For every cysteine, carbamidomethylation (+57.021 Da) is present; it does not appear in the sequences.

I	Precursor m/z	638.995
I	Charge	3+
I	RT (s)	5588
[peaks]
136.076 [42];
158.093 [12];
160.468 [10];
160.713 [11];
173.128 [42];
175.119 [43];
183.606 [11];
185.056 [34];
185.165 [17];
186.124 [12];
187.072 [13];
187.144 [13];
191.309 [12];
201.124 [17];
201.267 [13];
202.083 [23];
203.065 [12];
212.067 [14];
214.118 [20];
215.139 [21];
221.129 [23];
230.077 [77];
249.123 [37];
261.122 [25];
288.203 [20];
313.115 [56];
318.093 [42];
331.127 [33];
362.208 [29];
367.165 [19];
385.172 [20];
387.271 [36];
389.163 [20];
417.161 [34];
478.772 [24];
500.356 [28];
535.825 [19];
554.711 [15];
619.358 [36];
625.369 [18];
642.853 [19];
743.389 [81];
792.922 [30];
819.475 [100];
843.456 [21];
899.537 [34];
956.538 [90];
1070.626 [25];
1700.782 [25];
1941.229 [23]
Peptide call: DNTVSDDVLHSLSMLLR [0.99]
Mods: none; Chemical formula: C80H135N23O29S; Theoretical neutral mass: 1913.9517 Da; Matched intensity: 58%; Precursor neutral mass: 1913.963 Da; Order not shown by the fragments: D1-N2, S5-L9, S11-L12, S13-L15
What each peak is: 158.093: y1-17; 173.128: internal TV-28; 175.119: y1; 185.056: internal SD-18; 201.124: internal TV; 202.083: a2; 203.065: internal SD; 212.067: b2-18; 230.077: b2; 288.203: y2; 313.115: b3-18; 318.093: internal SDD; 331.127: b3; 417.161: internal VSDD; 478.772: y8^2; 619.358: y5; 743.389: y13^2; 792.922: y14^2; 819.475: y7; 843.456: y15^2; 956.538: y8

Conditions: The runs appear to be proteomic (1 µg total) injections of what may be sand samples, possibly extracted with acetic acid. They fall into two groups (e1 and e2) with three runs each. Proteins were proteolysed with trypsin. Note that fragmentation was by HCD.